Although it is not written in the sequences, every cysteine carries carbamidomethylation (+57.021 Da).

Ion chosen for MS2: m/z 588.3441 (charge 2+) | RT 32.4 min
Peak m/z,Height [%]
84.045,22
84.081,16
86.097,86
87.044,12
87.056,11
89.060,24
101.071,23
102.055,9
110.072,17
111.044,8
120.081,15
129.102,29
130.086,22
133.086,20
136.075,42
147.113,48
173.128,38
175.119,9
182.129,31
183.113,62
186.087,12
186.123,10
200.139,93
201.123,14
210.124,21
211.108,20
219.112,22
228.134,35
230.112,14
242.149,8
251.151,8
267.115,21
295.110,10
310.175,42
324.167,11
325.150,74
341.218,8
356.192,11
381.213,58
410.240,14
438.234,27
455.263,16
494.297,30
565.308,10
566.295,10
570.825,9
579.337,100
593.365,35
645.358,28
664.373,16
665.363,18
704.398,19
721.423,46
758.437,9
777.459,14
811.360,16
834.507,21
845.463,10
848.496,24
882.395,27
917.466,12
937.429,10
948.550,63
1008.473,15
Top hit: QVNLQVIAYK
How sure: very strong
Mods: none; Elemental formula: C54H90N14O15; Mass error: +2.2 ppm; Organism: Nezara viridula; Neutral mass: 1174.674 Da; Order not fixed by the main ion series: Q1-V2
Fragment ions: 84.045 = immonium Q-NH3; 84.081 = immonium K-NH3; 86.097 = immonium L/I; 87.056 = immonium N; 101.071 = a1; 129.102 = y1-H2O; 130.086 = y1-NH3; 136.075 = immonium Y; 147.113 = y1; 200.139 = a2; 210.124 = b2-H2O; 211.108 = b2-NH3; 228.134 = b2; 242.149 = internal LQ; 310.175 = y2; 324.167 = b3-H2O; 325.150 = b3-NH3; 341.218 = internal LQV; 356.192 = internal NLQ; 381.213 = y3; 438.234 = b4-NH3; 455.263 = b4; 494.297 = y4; 565.308 = b5-H2O; 566.295 = b5-NH3; 579.337 = parent-H2O²⁺; 593.365 = y5; 664.373 = b6-H2O; 665.363 = b6-NH3; 704.398 = y6-NH3; 721.423 = y6; 777.459 = b7-H2O; 834.507 = y7; 848.496 = b8-H2O; 948.550 = y8

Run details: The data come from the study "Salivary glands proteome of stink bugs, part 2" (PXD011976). Sample origin: Nezara viridula. Salivary gland proteomes of two phytophagous stink bugs, the invasive brown marmorated stink bug and the native southern green stink bug, were characterised by LC-MS/MS to compare salivary protein functions relevant to plant-insect interactions. This part of the dataset holds the southern green stink bug sample. Conditions of this sample: material: salivary glands; sex and stage: mature female; extract: soluble protein extract, trypsin digest. Proteins were cut into peptides with trypsin. Acquisition instrument: Q Exactive Plus.